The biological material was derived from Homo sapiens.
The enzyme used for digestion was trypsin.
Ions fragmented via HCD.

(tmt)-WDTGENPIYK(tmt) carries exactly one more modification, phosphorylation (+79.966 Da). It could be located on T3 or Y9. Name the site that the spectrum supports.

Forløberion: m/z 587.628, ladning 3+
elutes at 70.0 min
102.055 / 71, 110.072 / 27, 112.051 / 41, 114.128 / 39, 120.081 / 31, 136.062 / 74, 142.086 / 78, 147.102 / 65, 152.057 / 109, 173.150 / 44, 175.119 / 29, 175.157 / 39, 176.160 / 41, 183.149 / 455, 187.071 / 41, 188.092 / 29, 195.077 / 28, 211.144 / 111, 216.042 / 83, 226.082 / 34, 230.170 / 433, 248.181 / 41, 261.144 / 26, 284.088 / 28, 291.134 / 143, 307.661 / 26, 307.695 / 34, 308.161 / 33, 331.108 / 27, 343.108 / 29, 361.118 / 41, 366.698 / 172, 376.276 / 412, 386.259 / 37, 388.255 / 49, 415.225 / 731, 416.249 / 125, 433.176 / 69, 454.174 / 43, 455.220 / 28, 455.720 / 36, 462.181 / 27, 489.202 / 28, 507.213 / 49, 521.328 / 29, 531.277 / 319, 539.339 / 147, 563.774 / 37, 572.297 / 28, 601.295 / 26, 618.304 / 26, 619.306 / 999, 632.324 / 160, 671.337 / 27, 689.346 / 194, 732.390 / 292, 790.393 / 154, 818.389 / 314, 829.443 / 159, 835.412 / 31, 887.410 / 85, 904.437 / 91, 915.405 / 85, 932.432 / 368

The site is Y9, that is, (tmt)-WDTGENPIY(ph)K(tmt). When tested against y(4)(2+) at 415.225, y(2) at 619.306 and b(6) at 932.432, the placement at Y9 holds and the placement at T3 does not.

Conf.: confident
Labelled peaks: y(1) at 376.276, y(2) at 619.306, y(3) at 732.390, y(3)(2+) at 366.698, y(4) at 829.443, y(4)(2+) at 415.225, b(1) at 416.249, b(2) at 531.277, b(3) at 632.324, b(4) at 689.346, b(5) at 818.389, b(6) at 932.432, y(2)-18 at 601.295, b(4)-18 at 671.337, b(6)-17 at 915.405, a(1) at 388.255, a(5) at 790.393, a(6) at 904.437, int PI-28 at 183.149, int GE at 187.071, int PI at 211.144, int PIY(ph) at 454.174, imm(E) at 102.055, imm(Y(ph)) at 216.042, tag ion at 230.170